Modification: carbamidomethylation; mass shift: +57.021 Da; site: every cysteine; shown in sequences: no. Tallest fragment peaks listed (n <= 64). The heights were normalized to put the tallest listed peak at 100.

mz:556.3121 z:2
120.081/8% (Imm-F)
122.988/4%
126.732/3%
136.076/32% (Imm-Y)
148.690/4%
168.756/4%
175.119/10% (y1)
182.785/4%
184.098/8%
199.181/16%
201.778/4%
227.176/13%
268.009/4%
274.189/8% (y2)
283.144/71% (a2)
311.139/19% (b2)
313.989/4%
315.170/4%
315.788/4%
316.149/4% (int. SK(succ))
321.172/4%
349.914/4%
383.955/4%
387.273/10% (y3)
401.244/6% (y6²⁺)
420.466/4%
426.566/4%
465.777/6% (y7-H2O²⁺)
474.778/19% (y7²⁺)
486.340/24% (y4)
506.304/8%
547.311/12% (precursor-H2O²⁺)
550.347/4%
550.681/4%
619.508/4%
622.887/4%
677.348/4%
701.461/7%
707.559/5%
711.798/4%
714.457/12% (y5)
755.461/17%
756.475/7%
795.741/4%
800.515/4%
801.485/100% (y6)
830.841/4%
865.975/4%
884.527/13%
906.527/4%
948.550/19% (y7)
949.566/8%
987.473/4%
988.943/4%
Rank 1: YFSK(succ)VIVR
How sure: 99%
Not ruled out: none found
Modified residues: succinylation on K4 | Molecular formula: C53H82N12O14 | Theoretical neutral mass: 1110.6073 Da | Explained intensity: 63% | Bond coverage: 7 of 7 | Source protein: Large ribosomal subunit protein mL53 (MRPL44, P19956) | Organism: Saccharomyces cerevisiae | Order not shown by the fragments: none

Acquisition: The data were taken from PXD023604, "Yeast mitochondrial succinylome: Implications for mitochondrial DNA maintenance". The sample was prepared from Saccharomyces cerevisiae. Sample details: material: mitochondria (mitoplasts); genotype: wild type; extract: anti-succinyllysine enrichment. For digestion, trypsin was used. The spectra come from LTQ Orbitrap Elite, and fragmentation was by HCD.